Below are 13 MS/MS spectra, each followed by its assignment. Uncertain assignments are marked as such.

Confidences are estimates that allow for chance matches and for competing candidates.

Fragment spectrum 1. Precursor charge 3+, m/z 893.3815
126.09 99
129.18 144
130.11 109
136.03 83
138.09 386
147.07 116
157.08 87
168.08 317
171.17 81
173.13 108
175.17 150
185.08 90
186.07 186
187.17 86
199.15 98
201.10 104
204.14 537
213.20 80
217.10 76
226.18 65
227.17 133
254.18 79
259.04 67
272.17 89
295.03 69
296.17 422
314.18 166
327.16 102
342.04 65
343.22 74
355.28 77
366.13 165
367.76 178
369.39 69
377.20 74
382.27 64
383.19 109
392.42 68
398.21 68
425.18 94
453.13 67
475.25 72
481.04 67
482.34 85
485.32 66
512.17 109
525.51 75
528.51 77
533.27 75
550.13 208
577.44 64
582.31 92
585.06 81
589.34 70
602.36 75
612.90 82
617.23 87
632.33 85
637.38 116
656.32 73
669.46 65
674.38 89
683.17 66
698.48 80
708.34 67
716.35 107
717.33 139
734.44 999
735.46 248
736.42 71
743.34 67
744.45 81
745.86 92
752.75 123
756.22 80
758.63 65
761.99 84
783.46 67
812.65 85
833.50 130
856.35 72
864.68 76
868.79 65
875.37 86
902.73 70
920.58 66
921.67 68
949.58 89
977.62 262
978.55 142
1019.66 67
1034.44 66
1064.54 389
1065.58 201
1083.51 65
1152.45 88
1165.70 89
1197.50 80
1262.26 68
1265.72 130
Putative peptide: SPSEESTTTTS[Phospho]PESISGSVPSSGSSGR
Estimated probability: 35%
Close rivals: SPSEEST[Phospho]TTTSPESISGSVPSSGSSGR, probability 15%; SPSEESTT[Phospho]TTSPESISGSVPSSGSSGR, probability 15%; SPSEESTTT[Phospho]TSPESISGSVPSSGSSGR, probability 10%; something unlisted, probability 25%
The doubt is over which residue is modified.
Ion assignments under the best match:
ion	m/z
y8	734.44
y12	1064.54
y11	977.62
y8+i	735.46
y12+i	1065.58
y8(2+)	367.76
y1	175.17
y11+i	978.55
y9	833.50
y7	637.38
b4-18	383.19
y16(2+)	745.86
b2	185.08
b3	272.17
b6	617.23
b3-18	254.18
y6-17	533.27

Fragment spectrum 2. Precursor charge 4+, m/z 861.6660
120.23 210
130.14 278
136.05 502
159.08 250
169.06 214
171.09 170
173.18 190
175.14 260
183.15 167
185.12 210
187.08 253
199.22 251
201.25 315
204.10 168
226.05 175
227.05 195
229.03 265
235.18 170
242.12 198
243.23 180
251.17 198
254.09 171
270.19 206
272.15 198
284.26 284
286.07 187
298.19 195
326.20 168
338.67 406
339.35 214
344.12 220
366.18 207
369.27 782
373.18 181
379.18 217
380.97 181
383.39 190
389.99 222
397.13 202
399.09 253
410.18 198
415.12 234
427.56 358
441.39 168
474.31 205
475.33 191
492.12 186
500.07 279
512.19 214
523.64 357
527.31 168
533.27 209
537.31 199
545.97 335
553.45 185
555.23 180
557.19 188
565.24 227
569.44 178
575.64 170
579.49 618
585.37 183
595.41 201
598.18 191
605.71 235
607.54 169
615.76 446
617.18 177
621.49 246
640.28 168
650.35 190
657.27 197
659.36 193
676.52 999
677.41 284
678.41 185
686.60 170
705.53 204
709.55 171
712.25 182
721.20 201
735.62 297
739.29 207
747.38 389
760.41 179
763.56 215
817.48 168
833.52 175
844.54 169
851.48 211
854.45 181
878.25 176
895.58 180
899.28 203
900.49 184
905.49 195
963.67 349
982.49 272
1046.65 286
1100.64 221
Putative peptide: LSYGAFTNQIFASTSTDLPTSPT[Phospho]SEAPPLPPR
Estimated probability: 55%
Close rivals: LSYGAFTNQIFASTSTDLPTS[Phospho]PTSEAPPLPPR, probability 20%; LSYGAFTNQIFASTSTDLPTSPTS[Phospho]EAPPLPPR, probability 15%
The doubt is over which residue is modified.
Ion assignments under the best match:
ion	m/z
y6	676.52
y3	369.27
y5	579.49
imm(Y)	136.05
y6(2+)	338.67
y7	747.38
y9	963.67
b2	201.25
y10-98	1046.65
y6+i	677.41
b9	982.49
y1	175.14
imm(F)	120.23
b5-18	474.31
y2	272.15
a2	173.18
b8	854.45
y16(2+)	878.25

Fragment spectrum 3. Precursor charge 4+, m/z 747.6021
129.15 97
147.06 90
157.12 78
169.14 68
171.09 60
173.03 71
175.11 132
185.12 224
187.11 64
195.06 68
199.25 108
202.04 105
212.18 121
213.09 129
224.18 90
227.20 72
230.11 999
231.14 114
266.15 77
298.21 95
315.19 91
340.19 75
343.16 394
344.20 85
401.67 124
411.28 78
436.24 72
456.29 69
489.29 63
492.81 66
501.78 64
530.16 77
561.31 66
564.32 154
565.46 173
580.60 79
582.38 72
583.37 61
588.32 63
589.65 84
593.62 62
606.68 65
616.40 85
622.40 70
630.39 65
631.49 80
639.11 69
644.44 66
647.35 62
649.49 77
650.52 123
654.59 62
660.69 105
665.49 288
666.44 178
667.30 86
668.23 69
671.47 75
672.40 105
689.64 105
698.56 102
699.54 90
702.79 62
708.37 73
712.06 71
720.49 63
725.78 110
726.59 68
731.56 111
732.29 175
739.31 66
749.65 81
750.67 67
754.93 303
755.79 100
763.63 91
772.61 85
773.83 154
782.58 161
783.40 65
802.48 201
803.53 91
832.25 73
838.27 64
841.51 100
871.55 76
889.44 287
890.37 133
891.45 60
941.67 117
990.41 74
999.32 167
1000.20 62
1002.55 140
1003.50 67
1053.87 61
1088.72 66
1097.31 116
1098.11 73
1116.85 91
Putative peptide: DNIIATS[Phospho]PVDSNHQQATLLSHTSSSQR
Estimated probability: 90%
Mods: phosphorylation on S7
Chemical formula: C119H196N39O49P
Share of listed intensity explained: 41%
Ion assignments:
ion	m/z
b2	230.11
b3	343.16
y21-98(3+)	754.93
y6	665.49
y8	889.44
y7	802.48
y18(2+)	999.32
y5	564.32
y9	1002.55
y8+i	890.37
y1	175.11
b2-17	213.09
b2-18	212.18
y17(2+)	941.67
y20(2+)	1097.31
a2	202.04
a3	315.19
y7+i	803.53
y14(2+)	772.61
y1-18	157.12
y13(2+)	708.37
b4	456.29
y9+i	1003.50
y9(2+)	501.78
y6-18	647.35

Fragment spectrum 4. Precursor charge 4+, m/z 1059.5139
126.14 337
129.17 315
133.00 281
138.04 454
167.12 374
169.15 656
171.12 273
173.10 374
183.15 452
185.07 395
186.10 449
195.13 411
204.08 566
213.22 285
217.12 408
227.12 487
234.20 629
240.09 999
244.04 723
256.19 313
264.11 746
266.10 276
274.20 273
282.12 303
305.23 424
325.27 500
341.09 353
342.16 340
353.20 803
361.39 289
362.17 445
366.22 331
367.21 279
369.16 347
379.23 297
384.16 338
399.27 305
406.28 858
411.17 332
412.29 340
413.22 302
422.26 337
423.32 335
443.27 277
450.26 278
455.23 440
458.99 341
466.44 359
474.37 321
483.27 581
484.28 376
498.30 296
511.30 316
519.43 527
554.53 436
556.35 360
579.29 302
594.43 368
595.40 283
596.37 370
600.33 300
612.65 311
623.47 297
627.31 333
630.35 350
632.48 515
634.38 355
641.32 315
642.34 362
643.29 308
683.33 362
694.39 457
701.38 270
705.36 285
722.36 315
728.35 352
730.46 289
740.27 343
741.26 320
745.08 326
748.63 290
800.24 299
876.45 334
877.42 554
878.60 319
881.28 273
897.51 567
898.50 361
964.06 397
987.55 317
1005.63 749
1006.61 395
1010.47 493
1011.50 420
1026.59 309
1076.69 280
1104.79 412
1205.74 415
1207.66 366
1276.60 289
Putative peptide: no peptide assigned

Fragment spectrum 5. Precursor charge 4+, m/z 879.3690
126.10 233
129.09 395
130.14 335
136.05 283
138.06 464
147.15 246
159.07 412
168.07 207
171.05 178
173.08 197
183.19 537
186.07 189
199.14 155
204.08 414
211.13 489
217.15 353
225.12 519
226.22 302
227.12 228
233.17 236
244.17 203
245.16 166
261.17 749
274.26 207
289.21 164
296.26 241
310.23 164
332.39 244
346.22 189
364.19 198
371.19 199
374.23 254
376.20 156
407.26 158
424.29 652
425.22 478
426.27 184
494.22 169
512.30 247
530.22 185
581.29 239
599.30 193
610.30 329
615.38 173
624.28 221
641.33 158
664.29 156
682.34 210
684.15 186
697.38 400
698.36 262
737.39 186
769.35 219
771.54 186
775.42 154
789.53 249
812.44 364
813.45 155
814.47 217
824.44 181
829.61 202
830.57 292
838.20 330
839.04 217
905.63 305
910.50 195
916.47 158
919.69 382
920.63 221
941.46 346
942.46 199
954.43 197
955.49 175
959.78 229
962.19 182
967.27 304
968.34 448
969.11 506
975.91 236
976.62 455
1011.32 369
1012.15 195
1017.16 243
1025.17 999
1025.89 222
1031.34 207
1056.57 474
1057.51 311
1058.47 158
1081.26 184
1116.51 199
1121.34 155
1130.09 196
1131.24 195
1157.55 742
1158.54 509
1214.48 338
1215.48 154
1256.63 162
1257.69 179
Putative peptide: HSAESSTSEDNS[Phospho]PEHPYLPLVTDEDSWYNK
Estimated probability: 80%
Close rivals: HSAESSTS[Phospho]EDNSPEHPYLPLVTDEDSWYNK, probability 10%
The doubt is over which residue is modified.
Ion assignments under the best match:
ion	m/z
b18(2+)	1025.17
y2	261.17
y9	1157.55
y3	424.29
b2	225.12
y9+i	1158.54
y8	1056.57
b17(2+)	968.34
imm(W)	159.07
y5	697.38
y1-18	129.09
b17-98(2+)	919.69
y6	812.44
y7	941.46
b12-98	1214.48
b15(2+) or b16-98(2+)	838.20
y4	610.30
y8+i	1057.51
imm(Y)	136.05
b15-98(2+)	789.53
b5	512.30
y1	147.15
b3	296.26
b6-18	581.29
b8-18	769.35
b7-18	682.34
y2-17	244.17
y7+i	942.46
b20(2+)	1130.09
b6	599.30
b20-98(2+)	1081.26
b5-18	494.22
y10	1256.63
b9	916.47
b4-18 or y3-17	407.26
y6+i	813.45
b12-98+i	1215.48

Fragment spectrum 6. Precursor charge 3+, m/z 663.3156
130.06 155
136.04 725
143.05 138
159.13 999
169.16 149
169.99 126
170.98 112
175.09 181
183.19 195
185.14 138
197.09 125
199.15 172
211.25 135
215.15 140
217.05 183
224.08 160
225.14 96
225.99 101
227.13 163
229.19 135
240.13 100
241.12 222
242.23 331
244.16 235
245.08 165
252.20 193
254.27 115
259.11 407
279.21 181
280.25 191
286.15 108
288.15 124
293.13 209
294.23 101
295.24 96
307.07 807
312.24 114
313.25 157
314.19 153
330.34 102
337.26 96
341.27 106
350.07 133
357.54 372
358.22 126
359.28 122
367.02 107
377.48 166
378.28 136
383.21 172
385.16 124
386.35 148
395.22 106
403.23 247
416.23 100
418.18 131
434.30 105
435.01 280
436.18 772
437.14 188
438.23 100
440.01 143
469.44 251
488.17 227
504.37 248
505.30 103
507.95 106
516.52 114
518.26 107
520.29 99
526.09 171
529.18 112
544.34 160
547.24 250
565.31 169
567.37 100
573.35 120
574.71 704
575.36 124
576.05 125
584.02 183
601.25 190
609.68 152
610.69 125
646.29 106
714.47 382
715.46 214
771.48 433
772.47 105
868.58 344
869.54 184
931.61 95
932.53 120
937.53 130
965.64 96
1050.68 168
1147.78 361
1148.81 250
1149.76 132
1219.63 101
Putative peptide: DEWGLAAPIS[Phospho]PGPLTPMR
Estimated probability: 99%
Mods: phosphorylation on S10
Chemical formula: C86H135N22O28PS
Share of listed intensity explained: 26%
Ion assignments:
ion	m/z
imm(W)	159.13
y10(2+)	574.71
y7	771.48
y6	714.47
y8	868.58
y4	504.37
y3	403.23
b4	488.17
y6+i	715.46
b5	601.25
y8+i	869.54
y1	175.09
y10-98	1050.68
b2-18	227.13
a5	573.35
y9(2+)	518.26
y7+i	772.47
y4+i	505.30

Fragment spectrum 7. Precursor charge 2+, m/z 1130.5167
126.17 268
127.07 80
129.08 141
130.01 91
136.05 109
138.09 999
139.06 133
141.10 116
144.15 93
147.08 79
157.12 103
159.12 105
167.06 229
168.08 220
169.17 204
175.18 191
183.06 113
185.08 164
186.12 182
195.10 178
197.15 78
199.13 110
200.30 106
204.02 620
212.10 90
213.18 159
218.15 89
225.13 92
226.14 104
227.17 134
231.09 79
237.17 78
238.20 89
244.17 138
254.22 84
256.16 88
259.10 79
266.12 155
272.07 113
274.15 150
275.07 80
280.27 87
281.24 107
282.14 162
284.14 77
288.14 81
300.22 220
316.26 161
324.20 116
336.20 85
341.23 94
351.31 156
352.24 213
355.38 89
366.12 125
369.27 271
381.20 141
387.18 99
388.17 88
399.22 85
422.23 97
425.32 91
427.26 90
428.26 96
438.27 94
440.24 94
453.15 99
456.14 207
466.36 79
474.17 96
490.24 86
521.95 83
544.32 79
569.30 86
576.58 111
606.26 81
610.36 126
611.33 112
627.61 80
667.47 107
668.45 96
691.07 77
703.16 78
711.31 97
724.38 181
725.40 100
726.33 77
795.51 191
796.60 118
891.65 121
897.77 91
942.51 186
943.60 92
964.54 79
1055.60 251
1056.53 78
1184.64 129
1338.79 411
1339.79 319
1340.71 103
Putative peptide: ISPAPSDSS[Phospho]PGELFAGGPGSPPR
Estimated probability: 60%
Close rivals: IS[Phospho]PAPSDSSPGELFAGGPGSPPR, probability 30%; ISPAPSDS[Phospho]SPGELFAGGPGSPPR, probability 10%
The doubt is over which residue is modified.
Ion assignments under the best match:
ion	m/z
y14	1338.79
y14+i	1339.79
y3 or b4	369.27
y11	1055.60
y3-17 or b4-17	352.24
y9	795.51
y1	175.18
y10	942.51
y8	724.38
b4-18 or y3-18	351.31
y12	1184.64
y6	610.36
y9+i	796.60
b2-18	183.06
y2	272.07
y7	667.47
y1-18	157.12
y8+i	725.40
a5 or y4-18	438.27
a4	341.23
y10+i	943.60
b3-18	280.27
y2-18	254.22
b5	466.36
y11+i	1056.53

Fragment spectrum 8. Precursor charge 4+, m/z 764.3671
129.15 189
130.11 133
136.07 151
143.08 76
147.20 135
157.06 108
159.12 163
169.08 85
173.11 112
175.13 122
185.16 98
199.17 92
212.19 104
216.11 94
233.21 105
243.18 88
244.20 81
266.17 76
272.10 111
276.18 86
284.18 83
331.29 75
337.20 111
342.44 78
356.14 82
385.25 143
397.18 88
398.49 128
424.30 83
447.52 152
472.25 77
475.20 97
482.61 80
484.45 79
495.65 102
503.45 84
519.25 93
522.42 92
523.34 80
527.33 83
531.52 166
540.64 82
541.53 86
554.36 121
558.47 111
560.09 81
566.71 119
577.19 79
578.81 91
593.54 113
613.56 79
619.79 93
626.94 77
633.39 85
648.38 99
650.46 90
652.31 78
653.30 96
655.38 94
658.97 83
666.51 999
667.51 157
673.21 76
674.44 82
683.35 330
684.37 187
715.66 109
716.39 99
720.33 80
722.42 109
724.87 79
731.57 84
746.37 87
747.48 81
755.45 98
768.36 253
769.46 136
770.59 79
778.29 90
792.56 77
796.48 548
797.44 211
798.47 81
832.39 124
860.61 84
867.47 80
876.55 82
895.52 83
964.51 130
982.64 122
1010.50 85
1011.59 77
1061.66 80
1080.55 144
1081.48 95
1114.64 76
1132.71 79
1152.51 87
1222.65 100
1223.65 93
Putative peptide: RPGNEELPPAAATGATSLVAAPHSSSSS[Phospho]PSK
Estimated probability: 60%
Close rivals: RPGNEELPPAAATGATSLVAAPHSSSS[Phospho]SPSK, probability 15%; RPGNEELPPAAATGATSLVAAPHSS[Phospho]SSSPSK, probability 5%; RPGNEELPPAAATGATSLVAAPHSSS[Phospho]SSPSK, probability 5%
The doubt is over which residue is modified.
Ion assignments under the best match:
ion	m/z
b6-17	666.51
b7	796.48
b6	683.35
b7+i	797.44
a1 or y1-18	129.15
b6+i	684.37
b10(2+)	531.52
b6-17+i	667.51
b8(2+)	447.52
y10	1080.55
y1	147.20
b5	554.36
y12	1222.65
y10+i	1081.48
a6 or y6-17	655.38
b10	1061.66
b11	1132.71
b6(2+)	342.44
b11-18	1114.64
y3	331.29

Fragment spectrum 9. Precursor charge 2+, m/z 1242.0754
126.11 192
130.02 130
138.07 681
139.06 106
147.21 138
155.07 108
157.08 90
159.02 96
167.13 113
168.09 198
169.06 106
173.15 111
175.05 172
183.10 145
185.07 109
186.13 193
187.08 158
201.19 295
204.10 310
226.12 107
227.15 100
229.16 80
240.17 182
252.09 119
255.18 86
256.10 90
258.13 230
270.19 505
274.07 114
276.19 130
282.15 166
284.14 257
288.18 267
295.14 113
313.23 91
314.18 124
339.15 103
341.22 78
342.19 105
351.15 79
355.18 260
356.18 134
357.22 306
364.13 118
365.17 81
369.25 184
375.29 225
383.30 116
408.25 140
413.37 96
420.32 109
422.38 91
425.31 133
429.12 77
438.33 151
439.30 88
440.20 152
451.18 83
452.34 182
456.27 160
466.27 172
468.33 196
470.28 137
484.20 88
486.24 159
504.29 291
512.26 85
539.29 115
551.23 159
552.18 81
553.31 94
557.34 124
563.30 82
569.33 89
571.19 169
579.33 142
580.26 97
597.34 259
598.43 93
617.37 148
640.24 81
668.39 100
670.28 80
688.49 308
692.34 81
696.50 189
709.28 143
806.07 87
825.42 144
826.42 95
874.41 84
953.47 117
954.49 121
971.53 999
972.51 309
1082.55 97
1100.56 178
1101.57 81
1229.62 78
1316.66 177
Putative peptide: ISSLSVTSS[Phospho]PQSEEPGEALEVEK
Estimated probability: 70%
Close rivals: ISSLSVT[Phospho]SSPQSEEPGEALEVEK, probability 10%; ISSLSVTS[Phospho]SPQSEEPGEALEVEK, probability 5%; ISSLS[Phospho]VTSSPQSEEPGEALEVEK, probability 5%
The doubt is over which residue is modified.
Ion assignments under the best match:
ion	m/z
y9	971.53
b3-18	270.19
y9+i	972.51
y6 or b7	688.49
y3-18	357.22
b2	201.19
y4	504.29
b3	288.18
y3	375.29
y10	1100.56
y12	1316.66
y5	617.37
b2-18	183.10
y1	147.21
b5-18	470.28
y2	276.19
y9-17	954.49
b4-18	383.30
a2	173.15
y10-18	1082.55
b6-18	569.33
y8	874.41
y10+i	1101.57
y11	1229.62

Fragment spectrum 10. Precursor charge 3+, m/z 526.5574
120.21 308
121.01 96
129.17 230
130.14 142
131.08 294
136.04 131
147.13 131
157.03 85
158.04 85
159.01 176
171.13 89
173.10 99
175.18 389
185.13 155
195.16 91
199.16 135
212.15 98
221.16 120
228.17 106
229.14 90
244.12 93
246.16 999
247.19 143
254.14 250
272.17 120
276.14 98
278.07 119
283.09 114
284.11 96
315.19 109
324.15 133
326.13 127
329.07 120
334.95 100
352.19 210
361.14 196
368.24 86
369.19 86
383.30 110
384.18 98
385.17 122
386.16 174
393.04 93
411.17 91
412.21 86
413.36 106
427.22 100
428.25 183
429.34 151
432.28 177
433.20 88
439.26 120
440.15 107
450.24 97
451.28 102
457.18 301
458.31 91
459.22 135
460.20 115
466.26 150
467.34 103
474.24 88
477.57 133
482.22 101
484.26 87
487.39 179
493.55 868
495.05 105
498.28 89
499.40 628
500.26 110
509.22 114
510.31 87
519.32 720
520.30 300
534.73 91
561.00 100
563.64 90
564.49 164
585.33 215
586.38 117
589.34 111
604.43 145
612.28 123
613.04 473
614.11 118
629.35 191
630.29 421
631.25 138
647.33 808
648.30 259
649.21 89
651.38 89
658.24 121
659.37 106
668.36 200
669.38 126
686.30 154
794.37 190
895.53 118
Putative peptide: SAS[Phospho]TGAQTFQSADAR
Estimated probability: 60%
Close rivals: S[Phospho]ASTGAQTFQSADAR, probability 20%; SAST[Phospho]GAQTFQSADAR, probability 15%
The doubt is over which residue is modified.
Ion assignments under the best match:
ion	m/z
y2	246.16
p-98(3+)	493.55
y6	647.33
y5	519.32
y6-17	630.29
y1	175.18
imm(F)	120.21
b6-98 or b9-18(2+)	457.18
y5+i	520.30
a2	131.08
y6+i	648.30
y3	361.14
y6-18	629.35
y7	794.37
y4	432.28
b2	159.01
b5-98	386.16
b8-98	686.30
y6-17+i	631.25
b3	326.13
y8	895.53
y2-18 or b3-98	228.17
b4	427.22

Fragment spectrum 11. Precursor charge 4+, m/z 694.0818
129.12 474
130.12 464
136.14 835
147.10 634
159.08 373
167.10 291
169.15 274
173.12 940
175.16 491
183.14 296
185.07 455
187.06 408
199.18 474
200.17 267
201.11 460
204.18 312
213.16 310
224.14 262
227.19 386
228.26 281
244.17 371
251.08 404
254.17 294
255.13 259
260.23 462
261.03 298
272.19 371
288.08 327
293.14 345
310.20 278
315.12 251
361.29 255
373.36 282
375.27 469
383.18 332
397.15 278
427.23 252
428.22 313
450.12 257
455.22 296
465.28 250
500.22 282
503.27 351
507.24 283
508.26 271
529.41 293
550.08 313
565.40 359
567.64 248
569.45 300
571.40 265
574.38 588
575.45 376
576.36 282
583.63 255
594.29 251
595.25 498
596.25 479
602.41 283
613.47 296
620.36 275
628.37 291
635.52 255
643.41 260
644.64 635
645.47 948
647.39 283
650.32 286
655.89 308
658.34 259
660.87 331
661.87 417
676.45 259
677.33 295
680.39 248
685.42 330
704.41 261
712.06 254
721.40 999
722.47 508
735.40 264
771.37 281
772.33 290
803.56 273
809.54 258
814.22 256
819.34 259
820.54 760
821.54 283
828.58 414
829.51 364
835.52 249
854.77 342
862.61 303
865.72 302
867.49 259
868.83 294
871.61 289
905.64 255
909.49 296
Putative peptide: SLPELDRDKSDS[Phospho]ETEGLVFAQDLK picked at isotope +1
Estimated probability: 45%
Close rivals: SLPELDRDKSDSET[Phospho]EGLVFAQDLK picked at isotope +1, probability 25%; SLPELDRDKS[Phospho]DSETEGLVFAQDLK picked at isotope +1, probability 20%; S[Phospho]LPELDRDKSDSETEGLVFAQDLK picked at isotope +1, probability 10%
The doubt is over which residue is modified.
Ion assignments under the best match:
ion	m/z
y6	721.40
a2	173.12
y7	820.54
y1	147.10
y5	574.38
y6+i	722.47
y1-18	129.12
y3	375.27
y2	260.23
b2	201.11
y4	503.27
b2-18	183.14
b8-17	909.49
b16-98(2+)	871.61
y7+i	821.54
b10(2+)	571.40
y6-17	704.41
b4	427.23

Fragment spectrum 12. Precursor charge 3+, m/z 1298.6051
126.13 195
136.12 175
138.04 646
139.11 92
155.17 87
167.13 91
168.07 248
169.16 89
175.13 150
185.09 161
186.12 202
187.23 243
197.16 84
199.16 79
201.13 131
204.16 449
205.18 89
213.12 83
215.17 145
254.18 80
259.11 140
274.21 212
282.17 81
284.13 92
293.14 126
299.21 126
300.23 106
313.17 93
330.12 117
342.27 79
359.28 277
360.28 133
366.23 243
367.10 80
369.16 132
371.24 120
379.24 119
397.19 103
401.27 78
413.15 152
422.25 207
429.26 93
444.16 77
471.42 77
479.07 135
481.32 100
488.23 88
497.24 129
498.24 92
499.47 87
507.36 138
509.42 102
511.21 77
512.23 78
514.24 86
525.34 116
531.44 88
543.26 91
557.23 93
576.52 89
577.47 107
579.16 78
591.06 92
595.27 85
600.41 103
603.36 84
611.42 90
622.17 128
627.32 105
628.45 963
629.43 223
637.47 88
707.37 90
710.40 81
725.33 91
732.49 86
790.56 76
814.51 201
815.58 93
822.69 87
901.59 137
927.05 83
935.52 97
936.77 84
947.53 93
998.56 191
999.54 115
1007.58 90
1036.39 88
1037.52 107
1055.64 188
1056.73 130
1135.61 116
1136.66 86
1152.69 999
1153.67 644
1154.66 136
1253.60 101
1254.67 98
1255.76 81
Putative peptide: none found

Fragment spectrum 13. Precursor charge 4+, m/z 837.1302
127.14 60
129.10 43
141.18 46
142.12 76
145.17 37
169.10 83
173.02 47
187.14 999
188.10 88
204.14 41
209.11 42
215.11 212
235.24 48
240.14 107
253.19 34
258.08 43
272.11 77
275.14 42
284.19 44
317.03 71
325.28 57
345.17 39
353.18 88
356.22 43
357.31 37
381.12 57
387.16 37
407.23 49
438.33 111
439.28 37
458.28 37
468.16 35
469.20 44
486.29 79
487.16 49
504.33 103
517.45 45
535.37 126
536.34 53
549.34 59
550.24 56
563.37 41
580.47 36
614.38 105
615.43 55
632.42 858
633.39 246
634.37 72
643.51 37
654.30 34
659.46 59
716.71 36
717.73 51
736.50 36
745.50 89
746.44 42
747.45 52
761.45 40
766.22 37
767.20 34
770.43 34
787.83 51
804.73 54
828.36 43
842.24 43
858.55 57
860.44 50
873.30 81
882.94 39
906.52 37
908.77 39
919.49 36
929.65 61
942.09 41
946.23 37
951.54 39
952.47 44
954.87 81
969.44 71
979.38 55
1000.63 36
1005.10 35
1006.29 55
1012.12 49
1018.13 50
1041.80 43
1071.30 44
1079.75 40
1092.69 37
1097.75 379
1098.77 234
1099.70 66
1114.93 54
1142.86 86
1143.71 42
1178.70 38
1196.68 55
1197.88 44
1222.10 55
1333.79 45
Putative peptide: DVGDGSSTSSAGSGGS[Phospho]PDHHHHVPAALLPPGPHK
Estimated probability: 50%
Close rivals: DVGDGS[Phospho]STSSAGSGGSPDHHHHVPAALLPPGPHK, probability 10%; DVGDGSS[Phospho]TSSAGSGGSPDHHHHVPAALLPPGPHK, probability 10%; DVGDGSSTS[Phospho]SAGSGGSPDHHHHVPAALLPPGPHK, probability 5%; something unlisted, probability 25%
The doubt is over which residue is modified.
Ion assignments under the best match:
ion	m/z
a2	187.14
y6	632.42
y11	1097.75
y6+i	633.39
y11+i	1098.77
b2	215.11
y5	535.37
y4	438.33
y6-18	614.38
y7	745.50
y23-98(2+)	1142.86
y16(2+)	873.30
y30-98(3+)	954.87
b3	272.11
y9	929.65
y8	858.55
y12	1196.68
y5+i	536.34
y13	1333.79
y2	284.19
y7+i	746.44
b4	387.16
y4+i	439.28
y10	1000.63

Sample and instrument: Derived from Mus musculus. The instrument in this experiment was Orbitrap Fusion Lumos. Fragment m/z values are accurate only to about 0.5.